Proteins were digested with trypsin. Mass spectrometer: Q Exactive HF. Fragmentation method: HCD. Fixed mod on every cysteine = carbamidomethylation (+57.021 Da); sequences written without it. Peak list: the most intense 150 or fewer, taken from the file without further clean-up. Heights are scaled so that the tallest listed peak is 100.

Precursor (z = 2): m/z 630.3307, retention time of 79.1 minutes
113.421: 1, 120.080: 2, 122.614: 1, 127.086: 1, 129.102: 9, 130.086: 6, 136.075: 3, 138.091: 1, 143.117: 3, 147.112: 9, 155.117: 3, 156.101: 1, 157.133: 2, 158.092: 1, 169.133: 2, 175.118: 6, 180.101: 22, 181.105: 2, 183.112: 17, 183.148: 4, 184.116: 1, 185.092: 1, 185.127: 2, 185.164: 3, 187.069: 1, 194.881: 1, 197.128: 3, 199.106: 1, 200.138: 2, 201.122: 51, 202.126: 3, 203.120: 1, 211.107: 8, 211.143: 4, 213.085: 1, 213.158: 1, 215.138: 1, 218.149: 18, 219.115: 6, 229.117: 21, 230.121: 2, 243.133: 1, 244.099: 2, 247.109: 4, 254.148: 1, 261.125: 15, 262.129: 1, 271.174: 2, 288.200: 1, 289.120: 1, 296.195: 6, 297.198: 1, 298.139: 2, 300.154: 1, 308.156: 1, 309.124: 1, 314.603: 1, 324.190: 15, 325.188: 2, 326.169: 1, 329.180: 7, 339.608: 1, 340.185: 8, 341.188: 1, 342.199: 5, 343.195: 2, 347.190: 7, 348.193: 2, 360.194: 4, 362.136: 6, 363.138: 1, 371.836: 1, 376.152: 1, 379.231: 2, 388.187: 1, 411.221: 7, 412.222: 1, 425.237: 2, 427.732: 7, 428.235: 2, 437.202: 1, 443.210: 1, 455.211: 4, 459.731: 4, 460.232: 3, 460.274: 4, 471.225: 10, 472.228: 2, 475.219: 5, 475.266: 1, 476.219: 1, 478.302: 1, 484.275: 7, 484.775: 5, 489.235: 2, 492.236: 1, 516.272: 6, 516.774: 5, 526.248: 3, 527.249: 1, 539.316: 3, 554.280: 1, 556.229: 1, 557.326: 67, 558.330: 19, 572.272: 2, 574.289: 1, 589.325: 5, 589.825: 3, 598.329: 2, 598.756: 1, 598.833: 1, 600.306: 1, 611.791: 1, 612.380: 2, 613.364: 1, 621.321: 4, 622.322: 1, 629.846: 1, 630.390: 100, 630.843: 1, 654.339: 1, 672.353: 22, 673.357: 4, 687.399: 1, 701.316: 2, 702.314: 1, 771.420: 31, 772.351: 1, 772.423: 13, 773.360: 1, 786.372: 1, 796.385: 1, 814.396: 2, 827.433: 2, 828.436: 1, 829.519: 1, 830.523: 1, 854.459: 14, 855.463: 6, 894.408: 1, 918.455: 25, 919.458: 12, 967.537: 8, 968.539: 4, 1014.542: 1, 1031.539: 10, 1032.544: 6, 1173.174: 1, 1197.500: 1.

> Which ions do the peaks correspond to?
557.326 [y5]; 201.122 [a2]; 771.420 [y7]; 918.455 [y8]; 672.353 [y6]; 229.117 [b2]; 558.330 [y5 M+1]; 218.149 [y2]; 324.190 [b3-H2O]; 261.125 [internal IM[Oxidation]]; 854.459 [y8-CH4SO]; 772.423 [y7 M+1]; 919.458 [y8 M+1]; 1031.539 [y9]; 471.225 [b4-H2O]; 129.102 [y1-H2O]; 147.112 [y1]; 211.107 [b2-H2O]; 340.185 [internal PLE]; 967.537 [y9-CH4SO]; 329.180 [y3-H2O]; 347.190 [y3]; 427.732 [y8-CH4SO 2+]; 411.221 [internal PLEA]; 484.275 [y9-CH4SO 2+]; 516.272 [y9 2+]; 130.086 [y1-NH3]; 362.136 [internal M[Oxidation]VD]; 1032.544 [y9 M+1]; 219.115 [internal M[Oxidation]V-CO]; 855.463 [y8-CH4SO M+1]; 484.775 [y9-CH4SO 2+ M+1]; 342.199 [b3]; 475.219 [internal IM[Oxidation]VD]; 516.774 [y9 2+ M+1]; 247.109 [internal M[Oxidation]V]; 455.211 [internal DPLE]; 459.731 [y8 2+]; 211.143 [internal PL]; 673.357 [y6 M+1]; 621.321 [p-H2O 2+]; 968.539 [y9-CH4SO M+1]; 360.194 [internal VIM[Oxidation]]; 460.274 [y4]; 183.148 [internal PL-CO]; 185.164 [internal VI-CO]; 539.316 [y5-H2O]; 202.126 [a2 M+1]; 460.232 [y8 2+ M+1]; 489.235 [b4]; 200.138 [y2-H2O]; 472.228 [b4-H2O M+1]; 428.235 [y8-CH4SO 2+ M+1]; 598.329 [p-CH4SO 2+]; 348.193 [y3 M+1]; 230.121 [b2 M+1]; 425.237 [b4-CH4SO]; 326.169 [internal DPL]; 341.188 [internal PLE M+1]; 213.158 [internal VI]; 213.085 [internal DP]; 476.219 [internal IM[Oxidation]VD M+1]; 598.833 [p-CH4SO 2+ M+1]; 654.339 [y6-H2O]; 215.138 [internal LE-CO]; 363.138 [internal M[Oxidation]VD M+1]; 185.092 [internal DP-CO]; 262.129 [internal IM[Oxidation] M+1]; 412.222 [internal PLEA M+1]; 243.133 [internal LE]

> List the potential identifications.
{"EVIM[Oxidation]VDPLEAK": "99%"}

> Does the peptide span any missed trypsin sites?
Count: 0.

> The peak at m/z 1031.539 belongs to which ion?
The ion at m/z 1031.539 is y9, corresponding to the last 9 residues (IMVDPLEAK), charge 1+.

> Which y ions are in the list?
y1, y2, y3, y4, y5, y6, y7, y8 and y9.

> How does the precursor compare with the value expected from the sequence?
Theoretical m/z 630.3312; mass error -0.8 ppm.